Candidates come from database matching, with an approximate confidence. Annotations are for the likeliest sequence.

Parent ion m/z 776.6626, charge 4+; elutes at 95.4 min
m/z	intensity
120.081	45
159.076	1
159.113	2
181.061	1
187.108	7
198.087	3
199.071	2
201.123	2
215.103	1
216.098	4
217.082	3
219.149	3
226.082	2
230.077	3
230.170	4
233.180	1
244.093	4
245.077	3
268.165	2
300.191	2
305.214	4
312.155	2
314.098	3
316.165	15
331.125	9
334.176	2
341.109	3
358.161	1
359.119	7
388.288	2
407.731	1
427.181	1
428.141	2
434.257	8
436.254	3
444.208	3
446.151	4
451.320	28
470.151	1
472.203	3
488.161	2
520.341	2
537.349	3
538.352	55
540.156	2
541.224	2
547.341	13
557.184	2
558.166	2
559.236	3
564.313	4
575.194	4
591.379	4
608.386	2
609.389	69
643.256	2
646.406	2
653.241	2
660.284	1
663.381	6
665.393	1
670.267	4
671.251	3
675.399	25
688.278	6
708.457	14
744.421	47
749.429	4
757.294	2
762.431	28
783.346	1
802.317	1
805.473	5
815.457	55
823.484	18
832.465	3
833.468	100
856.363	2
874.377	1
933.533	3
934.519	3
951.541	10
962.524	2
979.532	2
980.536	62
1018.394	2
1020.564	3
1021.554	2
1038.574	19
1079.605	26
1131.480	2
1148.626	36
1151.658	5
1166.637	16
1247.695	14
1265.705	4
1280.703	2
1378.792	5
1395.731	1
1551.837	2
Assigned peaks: 451.320 = y1 +K[TMTpro], 538.352 = y2 +S, 609.389 = y3 +A, 708.457 = y4 +V, 823.484 = y5 +D, 951.541 = y6 +Q, 1038.574 = y7 +S, 1151.658 = y8 +L, 1280.703 = y9 +E, 1395.731 = y10 +D, 434.257 = b1 +[TMTpro]-E, 547.341 = b2 +I, 675.399 = b3 +Q, 762.431 = b4 +S, 833.468 = b5 +A, 980.536 = b6 +F, 1079.605 = b7 +V, 1166.637 = b8 +S, 1265.705 = b9 +V, 1378.792 = b10 +L, 520.341 = y2-H2O, 591.379 = y3-H2O, 805.473 = y5-H2O, 933.533 = y6-H2O, 934.519 = y6-NH3, 1020.564 = y7-H2O, 1021.554 = y7-NH3, 744.421 = b4-H2O, 815.457 = b5-H2O, 962.524 = b6-H2O, 1148.626 = b8-H2O, 1247.695 = b9-H2O, 159.076 = SA internal, 159.113 = VS-CO internal, 187.108 = VS internal, 198.087 = QS-H2O internal, 199.071 = SE-H2O internal, 201.123 = LS internal, 215.103 = DV internal, 216.098 = QS internal, 217.082 = SE internal, 226.082 = EN-H2O internal, 230.077 = ND internal, 244.093 = EN internal, 245.077 = DE internal, 300.191 = SVL internal, 316.165 = FVS-H2O internal, 331.125 = SEN internal, 334.176 = FVS internal, 341.109 = END-H2O internal, 358.161 = DEL internal, 359.119 = END internal, 444.208 = LSEN internal, 446.151 = SEND internal, 472.203 = NDEL internal, 488.161 = ENDE internal, 120.081 = immonium F, 305.214 = intact tag
Candidate sequences:
1) [TMTpro]-EIQSAFVSVLSENDELSQDVASK[TMTpro] (0.99)
Modifications: a TMTpro tag on the N-terminus and a TMTpro tag on K23
Intensity explained: 89%
Bonds covered: 20 of 22
Precursor neutral mass: 3102.621 Da
Order not fixed by the main ion series: S11-N13

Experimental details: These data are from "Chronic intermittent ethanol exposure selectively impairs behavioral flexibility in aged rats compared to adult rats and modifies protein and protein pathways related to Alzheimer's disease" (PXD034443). This sample is of Rattus norvegicus origin. Experimental condition: material: hippocampus; time: young adult (8 weeks old at start); tmt mix: ethanol gavage and water gavage rats; fraction: 21. Proteins were digested with trypsin. MS/MS acquired on Q Exactive HF.